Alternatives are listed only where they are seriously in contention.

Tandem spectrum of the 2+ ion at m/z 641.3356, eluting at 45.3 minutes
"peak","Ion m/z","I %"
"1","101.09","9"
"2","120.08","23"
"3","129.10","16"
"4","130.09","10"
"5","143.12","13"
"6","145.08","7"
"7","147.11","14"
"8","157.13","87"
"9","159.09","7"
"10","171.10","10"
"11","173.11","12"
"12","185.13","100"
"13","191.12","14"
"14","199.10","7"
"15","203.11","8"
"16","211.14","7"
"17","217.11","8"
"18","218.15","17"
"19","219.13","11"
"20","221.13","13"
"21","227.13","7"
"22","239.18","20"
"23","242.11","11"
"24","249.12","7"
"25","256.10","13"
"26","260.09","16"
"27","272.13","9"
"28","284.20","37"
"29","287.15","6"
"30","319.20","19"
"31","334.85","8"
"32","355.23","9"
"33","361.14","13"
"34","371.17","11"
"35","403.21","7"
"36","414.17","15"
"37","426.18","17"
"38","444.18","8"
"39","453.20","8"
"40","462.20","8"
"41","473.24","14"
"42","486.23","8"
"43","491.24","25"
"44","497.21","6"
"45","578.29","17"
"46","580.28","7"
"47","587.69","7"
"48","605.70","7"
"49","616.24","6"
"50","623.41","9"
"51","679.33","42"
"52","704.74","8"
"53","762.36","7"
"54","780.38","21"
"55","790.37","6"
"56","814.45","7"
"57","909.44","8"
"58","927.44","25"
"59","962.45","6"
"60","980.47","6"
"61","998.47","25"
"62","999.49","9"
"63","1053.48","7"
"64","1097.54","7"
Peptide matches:
  ALVAFTTSGDTAK, probability 99%
Theoretical neutral mass: 1280.6612 Da; Mass error: -3.6 ppm; Bond coverage: 10 of 12; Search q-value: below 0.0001; Protein's organism: Corynebacterium glutamicum; Precursor neutral mass: 1280.657 Da; Order not fixed by the main ion series: A1-L2, G9-D10
Assigned peaks: {"b2": 185.13, "a2": 157.13, "y7": 679.33, "b3": 284.20, "y10": 998.47, "y9": 927.44, "y5": 491.24, "imm. F": 120.08, "y8": 780.38, "y3": 319.20, "y2": 218.15, "y6": 578.29, "y1-H2O": 129.10, "y1": 147.11, "y5-H2O": 473.24, "internal TSGD": 361.14, "internal FT-CO": 221.13, "y1-NH3": 130.09, "y9-H2O": 909.44, "y8-H2O": 762.36, "internal FT": 249.12, "y11": 1097.54, "y10-H2O": 980.47}

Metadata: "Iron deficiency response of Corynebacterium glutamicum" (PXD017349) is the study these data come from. The analysed material came from Corynebacterium glutamicum ATCC 13032. Recorded for this sample: strain: ATCC 13032; genotype: wild type; material: cells; medium: glucose minimal medium; time: late exponential phase; treatment: regular iron; dose: 36 µM iron. The protease here was trypsin. MS instrument: TripleTOF 6600.